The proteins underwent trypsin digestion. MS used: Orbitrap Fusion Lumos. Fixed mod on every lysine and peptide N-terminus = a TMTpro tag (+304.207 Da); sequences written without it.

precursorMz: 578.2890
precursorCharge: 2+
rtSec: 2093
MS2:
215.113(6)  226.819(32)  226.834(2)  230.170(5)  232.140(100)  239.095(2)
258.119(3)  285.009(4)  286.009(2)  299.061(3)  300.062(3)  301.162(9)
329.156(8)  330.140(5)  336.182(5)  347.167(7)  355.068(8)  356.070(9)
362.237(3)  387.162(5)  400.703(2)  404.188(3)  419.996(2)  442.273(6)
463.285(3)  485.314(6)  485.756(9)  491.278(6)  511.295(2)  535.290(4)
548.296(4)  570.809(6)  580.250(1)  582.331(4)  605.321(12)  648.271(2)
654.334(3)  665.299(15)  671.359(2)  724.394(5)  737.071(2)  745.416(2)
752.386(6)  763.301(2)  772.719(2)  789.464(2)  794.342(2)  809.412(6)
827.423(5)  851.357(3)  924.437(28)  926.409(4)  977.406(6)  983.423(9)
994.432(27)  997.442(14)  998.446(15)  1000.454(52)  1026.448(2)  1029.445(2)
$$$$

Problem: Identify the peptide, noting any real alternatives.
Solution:
- GEGGFGN(deam)GR (prob. 99%)

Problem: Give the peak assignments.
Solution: 215.113 y2-NH3 | 232.140 y2 | 329.156 y3-H2O | 330.140 y3-NH3 | 347.167 y3 | 362.237 b1 | 387.162 y4-NH3 | 404.188 y4 | 463.285 a2 | 491.278 b2 | 548.296 b3 | 605.321 b4 | 648.271 y7-NH3 | 665.299 y7 | 724.394 a5 | 752.386 b5 | 794.342 y8 | 809.412 b6 | 924.437 b7

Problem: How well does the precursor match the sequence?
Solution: Error -0.6 ppm vs. calculated m/z 578.2893.

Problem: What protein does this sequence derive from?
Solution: Secreted protein (Bd3572, Q6MHH2), residues 264 to 272.

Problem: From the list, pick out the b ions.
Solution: b1, b2, b3, b4, b5, b6 and b7.

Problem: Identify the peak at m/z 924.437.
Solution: m/z 924.437 is due to b7, that is, the first 7 residues (GEGGFGN), charge 1+.